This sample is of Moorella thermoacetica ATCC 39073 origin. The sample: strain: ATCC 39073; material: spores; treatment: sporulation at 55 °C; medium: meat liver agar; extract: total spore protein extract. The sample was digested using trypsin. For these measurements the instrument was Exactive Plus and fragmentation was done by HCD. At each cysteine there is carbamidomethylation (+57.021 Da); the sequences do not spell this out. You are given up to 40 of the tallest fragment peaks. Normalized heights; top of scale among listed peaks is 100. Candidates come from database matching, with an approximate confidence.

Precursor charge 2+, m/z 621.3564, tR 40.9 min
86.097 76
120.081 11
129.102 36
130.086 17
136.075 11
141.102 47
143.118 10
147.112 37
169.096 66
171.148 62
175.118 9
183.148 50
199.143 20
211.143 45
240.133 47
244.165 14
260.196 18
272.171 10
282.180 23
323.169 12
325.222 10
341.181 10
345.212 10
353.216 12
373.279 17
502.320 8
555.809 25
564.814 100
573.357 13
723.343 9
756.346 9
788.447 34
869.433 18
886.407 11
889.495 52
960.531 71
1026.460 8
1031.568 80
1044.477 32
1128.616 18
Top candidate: LPAATSQAELLK, probability 99%
Modifications: none
Calculated mass: 1240.7027 Da
Matched intensity: 80%
Protein: Bifunctional protein FolD (folD, Q2RIB4)
Position in protein: 69-80
Species: Moorella thermoacetica
Measured neutral mass: 1240.698 Da
Order not shown by the fragments: S6-Q7
Peak assignments: 564.814 is y11 2+, 1031.568 is y10, 86.097 is imm L/I, 960.531 is y9, 169.096 is internal PA, 889.495 is y8, 183.148 is a2, 240.133 is internal PAA, 141.102 is internal PA-CO, 211.143 is b2, 147.112 is y1, 129.102 is y1-H2O, 788.447 is y7, 555.809 is y11-H2O 2+, 282.180 is b3, 260.196 is y2, 1128.616 is y11, 869.433 is b9, 373.279 is y3, 130.086 is y1-NH3, 573.357 is y5, 353.216 is b4, 341.181 is internal PAAT, 325.222 is a4, 502.320 is y4
Further peaks fit a co-eluting peptide: VVGTYCAFTPK, charge 2, m/z 621.81; its peaks: 199.143 is b2, 244.165 is y2, 345.212 is y3, 723.343 is y6, 886.407 is y7, 1044.477 is y9